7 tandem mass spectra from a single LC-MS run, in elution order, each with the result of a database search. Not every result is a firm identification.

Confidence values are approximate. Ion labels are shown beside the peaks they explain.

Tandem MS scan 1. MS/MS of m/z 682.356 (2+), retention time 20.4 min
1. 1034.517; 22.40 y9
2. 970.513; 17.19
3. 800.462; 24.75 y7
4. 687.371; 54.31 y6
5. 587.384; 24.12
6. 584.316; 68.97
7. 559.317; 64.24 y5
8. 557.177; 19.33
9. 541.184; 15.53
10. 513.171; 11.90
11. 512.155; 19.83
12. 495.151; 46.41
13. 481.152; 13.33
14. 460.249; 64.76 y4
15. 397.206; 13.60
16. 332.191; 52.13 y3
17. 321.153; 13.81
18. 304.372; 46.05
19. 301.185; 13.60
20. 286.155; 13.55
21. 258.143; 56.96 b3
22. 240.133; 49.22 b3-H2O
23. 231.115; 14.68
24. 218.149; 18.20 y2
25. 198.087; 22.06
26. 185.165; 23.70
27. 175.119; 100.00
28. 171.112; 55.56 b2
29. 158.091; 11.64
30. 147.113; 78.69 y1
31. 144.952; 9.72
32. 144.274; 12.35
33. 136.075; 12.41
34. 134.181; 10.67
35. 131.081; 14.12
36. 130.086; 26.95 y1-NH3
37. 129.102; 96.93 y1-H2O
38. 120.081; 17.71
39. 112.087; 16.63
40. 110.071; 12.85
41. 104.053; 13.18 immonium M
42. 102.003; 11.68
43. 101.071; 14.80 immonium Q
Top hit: IGSASM(ox)LQVQNAK picked at isotope +1 [very high]
Modifications: oxidation on M6 | Theoretical neutral mass: 1361.6973 Da | Cleavages seen: 10 of 12 | Measured neutral mass: 1362.697 Da (M+1 peak) | Order not shown by the fragments: I1-G2, S5-M6

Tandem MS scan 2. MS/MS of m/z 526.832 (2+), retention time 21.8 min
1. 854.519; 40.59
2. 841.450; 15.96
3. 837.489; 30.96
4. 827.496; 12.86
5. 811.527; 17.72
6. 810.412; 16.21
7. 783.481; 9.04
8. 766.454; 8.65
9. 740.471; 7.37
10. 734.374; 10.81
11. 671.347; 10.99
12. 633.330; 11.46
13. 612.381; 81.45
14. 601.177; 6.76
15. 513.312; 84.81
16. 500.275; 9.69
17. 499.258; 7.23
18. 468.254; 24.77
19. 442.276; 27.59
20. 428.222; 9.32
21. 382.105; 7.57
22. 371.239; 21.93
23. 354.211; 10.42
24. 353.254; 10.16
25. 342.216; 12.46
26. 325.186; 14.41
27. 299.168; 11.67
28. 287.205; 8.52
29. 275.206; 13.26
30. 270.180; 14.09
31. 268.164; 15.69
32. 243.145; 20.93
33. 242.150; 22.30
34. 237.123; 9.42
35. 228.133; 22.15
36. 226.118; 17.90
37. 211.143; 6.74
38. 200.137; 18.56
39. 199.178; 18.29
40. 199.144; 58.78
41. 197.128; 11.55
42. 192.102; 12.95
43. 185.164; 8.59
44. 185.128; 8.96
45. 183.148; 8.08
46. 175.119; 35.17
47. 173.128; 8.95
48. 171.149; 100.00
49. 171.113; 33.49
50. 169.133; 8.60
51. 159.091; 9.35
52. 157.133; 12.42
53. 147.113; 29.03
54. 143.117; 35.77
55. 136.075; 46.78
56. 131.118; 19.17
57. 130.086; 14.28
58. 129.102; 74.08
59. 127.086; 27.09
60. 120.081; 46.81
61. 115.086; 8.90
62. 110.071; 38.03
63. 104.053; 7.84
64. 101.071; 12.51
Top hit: none found
Measured neutral mass: 1051.649 Da

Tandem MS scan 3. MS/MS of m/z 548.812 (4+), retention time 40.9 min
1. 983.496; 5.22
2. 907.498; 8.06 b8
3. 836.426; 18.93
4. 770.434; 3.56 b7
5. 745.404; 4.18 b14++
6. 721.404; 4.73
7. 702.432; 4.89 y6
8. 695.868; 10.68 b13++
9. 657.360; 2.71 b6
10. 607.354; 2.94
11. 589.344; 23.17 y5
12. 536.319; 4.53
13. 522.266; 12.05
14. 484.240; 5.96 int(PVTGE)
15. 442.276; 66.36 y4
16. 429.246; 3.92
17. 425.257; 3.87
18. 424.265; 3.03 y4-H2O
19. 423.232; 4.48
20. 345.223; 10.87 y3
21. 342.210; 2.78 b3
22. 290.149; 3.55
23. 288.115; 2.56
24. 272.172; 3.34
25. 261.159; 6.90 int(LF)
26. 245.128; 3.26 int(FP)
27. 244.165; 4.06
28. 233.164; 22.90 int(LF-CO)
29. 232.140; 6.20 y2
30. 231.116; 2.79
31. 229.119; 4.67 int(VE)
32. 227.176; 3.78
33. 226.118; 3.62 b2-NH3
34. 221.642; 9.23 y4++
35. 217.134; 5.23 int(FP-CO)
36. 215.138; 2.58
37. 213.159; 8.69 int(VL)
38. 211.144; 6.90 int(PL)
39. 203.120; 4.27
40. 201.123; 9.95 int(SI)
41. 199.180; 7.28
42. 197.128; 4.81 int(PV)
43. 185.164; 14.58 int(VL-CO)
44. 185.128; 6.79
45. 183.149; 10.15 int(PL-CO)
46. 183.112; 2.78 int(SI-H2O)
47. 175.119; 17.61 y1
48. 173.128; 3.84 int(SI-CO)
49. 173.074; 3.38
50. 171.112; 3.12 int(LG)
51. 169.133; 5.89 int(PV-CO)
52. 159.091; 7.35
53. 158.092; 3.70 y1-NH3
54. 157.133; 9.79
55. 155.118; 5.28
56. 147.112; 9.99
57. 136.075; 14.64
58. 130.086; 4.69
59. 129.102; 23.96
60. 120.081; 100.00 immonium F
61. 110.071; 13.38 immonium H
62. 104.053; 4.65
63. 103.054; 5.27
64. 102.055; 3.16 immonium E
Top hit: KNVEVSIHPVTGEVLFPLGR picked at isotope +1 [very high]
Modifications: none | Theoretical neutral mass: 2190.2161 Da | Cleavages seen: 11 of 19 | Measured neutral mass: 2191.219 Da (M+1 peak) | Order not shown by the fragments: K1-V3, E4-S6, P9-E13

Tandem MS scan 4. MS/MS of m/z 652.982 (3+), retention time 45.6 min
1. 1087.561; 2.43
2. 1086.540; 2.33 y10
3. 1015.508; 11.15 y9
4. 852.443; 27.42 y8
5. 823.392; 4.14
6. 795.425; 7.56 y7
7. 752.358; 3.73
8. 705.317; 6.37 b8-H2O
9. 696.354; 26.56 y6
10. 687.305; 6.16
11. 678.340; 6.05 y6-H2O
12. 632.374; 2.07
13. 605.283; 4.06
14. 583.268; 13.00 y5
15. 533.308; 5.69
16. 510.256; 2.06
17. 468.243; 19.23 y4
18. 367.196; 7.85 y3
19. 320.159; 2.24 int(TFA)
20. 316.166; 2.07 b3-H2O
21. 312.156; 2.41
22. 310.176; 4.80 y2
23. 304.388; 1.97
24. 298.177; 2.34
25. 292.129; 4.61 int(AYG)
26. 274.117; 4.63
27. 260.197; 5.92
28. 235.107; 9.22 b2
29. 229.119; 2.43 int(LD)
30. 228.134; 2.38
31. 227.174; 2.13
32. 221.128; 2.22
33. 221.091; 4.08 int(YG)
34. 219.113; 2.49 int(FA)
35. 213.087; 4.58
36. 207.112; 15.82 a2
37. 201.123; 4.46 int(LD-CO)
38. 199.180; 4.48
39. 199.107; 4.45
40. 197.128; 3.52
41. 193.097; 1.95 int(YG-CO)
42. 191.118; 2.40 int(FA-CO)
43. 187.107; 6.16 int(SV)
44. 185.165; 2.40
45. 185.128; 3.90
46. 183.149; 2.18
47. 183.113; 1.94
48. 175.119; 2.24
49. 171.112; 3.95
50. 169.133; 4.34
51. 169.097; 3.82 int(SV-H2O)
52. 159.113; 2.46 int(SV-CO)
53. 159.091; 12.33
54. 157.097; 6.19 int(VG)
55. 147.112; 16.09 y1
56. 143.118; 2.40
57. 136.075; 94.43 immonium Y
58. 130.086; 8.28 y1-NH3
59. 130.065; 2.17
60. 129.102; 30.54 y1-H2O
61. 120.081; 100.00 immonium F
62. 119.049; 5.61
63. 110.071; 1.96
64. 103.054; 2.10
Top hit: FSVGSGSTFAYGVLDTGYK picked at isotope +1 [very high]
Modifications: none | Theoretical neutral mass: 1954.9313 Da | Cleavages seen: 11 of 18 | Measured neutral mass: 1955.924 Da (M+1 peak) | Order not shown by the fragments: F1-S2, V3-F9

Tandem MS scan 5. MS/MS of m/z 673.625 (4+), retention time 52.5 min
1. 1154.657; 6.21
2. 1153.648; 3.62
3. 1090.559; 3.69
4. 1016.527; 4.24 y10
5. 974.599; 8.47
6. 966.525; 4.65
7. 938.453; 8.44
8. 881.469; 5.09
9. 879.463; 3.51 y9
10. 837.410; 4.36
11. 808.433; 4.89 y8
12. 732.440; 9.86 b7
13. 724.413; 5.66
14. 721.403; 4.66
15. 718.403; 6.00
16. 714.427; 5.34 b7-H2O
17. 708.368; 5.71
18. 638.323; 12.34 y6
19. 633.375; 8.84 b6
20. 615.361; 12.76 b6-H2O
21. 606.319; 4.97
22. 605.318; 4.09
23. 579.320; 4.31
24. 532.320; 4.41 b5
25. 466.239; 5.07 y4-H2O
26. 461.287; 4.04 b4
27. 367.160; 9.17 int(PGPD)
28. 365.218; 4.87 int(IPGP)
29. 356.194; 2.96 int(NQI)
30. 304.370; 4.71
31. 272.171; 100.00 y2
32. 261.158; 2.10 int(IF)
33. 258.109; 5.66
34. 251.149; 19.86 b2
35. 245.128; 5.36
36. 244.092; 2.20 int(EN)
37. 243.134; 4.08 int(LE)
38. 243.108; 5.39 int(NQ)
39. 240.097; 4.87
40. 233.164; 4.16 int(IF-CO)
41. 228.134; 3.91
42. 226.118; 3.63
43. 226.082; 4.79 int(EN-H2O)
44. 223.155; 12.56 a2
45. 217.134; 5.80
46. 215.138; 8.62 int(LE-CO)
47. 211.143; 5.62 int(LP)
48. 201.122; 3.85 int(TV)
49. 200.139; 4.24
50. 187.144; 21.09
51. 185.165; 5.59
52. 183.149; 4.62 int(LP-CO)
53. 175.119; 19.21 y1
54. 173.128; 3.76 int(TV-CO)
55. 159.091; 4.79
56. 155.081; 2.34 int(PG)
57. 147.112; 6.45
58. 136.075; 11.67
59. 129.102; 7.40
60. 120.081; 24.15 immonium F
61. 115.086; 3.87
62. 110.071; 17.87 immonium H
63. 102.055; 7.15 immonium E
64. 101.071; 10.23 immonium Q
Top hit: HLPLATVLENQIFVVHAGIPGPDPR picked at isotope +1 [high]
Modifications: none | Theoretical neutral mass: 2689.4704 Da | Cleavages seen: 11 of 24 | Measured neutral mass: 2690.471 Da (M+1 peak) | Order not shown by the fragments: H1-L2, P3-L4, L8-V15, G18-I19, P20-D23

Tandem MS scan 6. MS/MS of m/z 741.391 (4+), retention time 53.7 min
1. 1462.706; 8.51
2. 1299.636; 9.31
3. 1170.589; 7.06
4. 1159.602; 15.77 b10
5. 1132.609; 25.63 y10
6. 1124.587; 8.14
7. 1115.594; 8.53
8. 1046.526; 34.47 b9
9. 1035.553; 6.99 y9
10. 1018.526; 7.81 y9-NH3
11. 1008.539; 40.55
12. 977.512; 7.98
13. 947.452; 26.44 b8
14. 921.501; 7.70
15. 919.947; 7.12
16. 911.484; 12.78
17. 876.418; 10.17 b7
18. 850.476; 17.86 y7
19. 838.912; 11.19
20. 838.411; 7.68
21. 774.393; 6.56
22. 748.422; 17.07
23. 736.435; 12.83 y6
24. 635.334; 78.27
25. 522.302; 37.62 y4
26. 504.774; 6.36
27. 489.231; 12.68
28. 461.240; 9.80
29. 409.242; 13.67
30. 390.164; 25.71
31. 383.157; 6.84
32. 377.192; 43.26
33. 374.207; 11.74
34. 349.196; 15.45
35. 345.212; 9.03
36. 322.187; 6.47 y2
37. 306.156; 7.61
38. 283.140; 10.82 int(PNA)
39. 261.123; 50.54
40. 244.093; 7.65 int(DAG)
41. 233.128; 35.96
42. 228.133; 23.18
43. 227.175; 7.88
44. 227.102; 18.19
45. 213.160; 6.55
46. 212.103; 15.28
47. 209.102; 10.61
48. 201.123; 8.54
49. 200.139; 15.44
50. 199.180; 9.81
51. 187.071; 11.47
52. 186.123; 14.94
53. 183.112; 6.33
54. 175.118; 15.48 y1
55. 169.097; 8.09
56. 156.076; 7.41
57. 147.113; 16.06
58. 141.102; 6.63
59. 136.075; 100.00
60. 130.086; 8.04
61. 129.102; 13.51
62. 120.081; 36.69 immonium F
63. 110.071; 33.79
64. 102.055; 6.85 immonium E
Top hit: FNREETVAVLLNLDAGSPNANTISLFR picked at isotope +1 [high]; or FNREETVAVLLN(deam)LDAGSPNANTISLFR [very low]
The extra dalton could be deamidation or an isotope peak.
Modifications: none | Theoretical neutral mass: 2960.5356 Da | Cleavages seen: 11 of 26 | Measured neutral mass: 2961.535 Da (M+1 peak) | Order not shown by the fragments: F1-V7, L11-S17, N19-A20, T22-I23, S24-L25

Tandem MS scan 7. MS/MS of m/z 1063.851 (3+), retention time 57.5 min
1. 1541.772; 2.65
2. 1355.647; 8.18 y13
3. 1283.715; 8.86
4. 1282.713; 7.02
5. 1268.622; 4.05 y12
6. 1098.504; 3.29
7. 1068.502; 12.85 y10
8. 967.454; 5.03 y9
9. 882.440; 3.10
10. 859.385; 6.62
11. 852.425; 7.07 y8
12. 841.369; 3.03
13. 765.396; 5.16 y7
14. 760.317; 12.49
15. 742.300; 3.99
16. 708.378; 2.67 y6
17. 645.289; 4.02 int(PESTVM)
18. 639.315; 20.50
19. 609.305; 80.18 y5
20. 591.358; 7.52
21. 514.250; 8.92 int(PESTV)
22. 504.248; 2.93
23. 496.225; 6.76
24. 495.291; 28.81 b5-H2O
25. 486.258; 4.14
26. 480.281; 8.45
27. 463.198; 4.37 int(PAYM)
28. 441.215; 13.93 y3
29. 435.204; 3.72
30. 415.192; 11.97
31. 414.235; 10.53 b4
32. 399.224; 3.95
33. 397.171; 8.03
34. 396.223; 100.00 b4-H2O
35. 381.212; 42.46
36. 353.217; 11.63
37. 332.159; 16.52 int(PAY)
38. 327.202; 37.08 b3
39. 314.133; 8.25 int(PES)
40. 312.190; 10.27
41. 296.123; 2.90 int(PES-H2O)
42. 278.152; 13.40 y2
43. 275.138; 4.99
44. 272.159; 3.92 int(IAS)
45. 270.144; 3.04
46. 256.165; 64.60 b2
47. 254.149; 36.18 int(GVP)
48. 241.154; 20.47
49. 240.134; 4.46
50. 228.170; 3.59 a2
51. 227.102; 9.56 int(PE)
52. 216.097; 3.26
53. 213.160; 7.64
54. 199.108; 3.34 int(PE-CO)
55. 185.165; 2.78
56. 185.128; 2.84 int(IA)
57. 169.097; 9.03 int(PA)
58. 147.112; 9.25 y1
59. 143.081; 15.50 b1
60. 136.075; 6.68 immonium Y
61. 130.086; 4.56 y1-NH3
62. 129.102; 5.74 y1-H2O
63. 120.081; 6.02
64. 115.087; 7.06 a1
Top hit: (carb)-VIASVPESTVMDVYNSVSSITDSGVPAYMK [high]
Modifications: carbamylation on the N-terminus | Theoretical neutral mass: 3188.5257 Da | Cleavages seen: 15 of 29 | Measured neutral mass: 3188.531 Da | Order not shown by the fragments: V5-V17, S19-I20, P26-A27

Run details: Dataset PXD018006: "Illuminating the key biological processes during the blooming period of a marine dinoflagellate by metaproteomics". Source organism: Prorocentrum donghaiense. Metaproteomic comparison of field-collected cells of the bloom-forming marine dinoflagellate Prorocentrum donghaiense at non-bloom, mid-bloom and late-bloom stages, asking how high biomass growth is sustained under low CO2 and inorganic nutrients. The deposited runs appear to be high-pH fractions of peptide samples. Trypsin digestion, Strata-X C18 desalting, high-pH reversed-phase fractionation into 10 fractions, each analysed twice by nano-LC-MS/MS on a Q Exactive HF, data-dependent top-30 acquisition, label-free. Peptides were produced with trypsin as the protease. Instrument used: Q Exactive HF. Fragmentation used: HCD.